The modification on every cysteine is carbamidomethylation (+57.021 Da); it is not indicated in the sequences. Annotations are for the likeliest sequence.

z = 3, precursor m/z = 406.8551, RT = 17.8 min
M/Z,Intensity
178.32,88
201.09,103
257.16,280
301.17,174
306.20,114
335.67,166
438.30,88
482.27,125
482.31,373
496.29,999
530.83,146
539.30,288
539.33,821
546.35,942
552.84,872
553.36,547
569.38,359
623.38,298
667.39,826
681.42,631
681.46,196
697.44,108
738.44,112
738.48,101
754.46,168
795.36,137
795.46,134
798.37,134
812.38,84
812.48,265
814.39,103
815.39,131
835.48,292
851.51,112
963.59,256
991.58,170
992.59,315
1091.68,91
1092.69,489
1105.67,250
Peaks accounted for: no assignments
Peptide call: SHRTDNDGLGF
How sure: 60%

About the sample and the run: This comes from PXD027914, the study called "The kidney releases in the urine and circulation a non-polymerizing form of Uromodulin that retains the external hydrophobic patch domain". Source organism: Homo sapiens. Sample details: method: Orbitrap Fusion Lumos, chymotrypsin digest, EThcD. The proteins had been digested by chymotrypsin. Fragmentation: EThcD.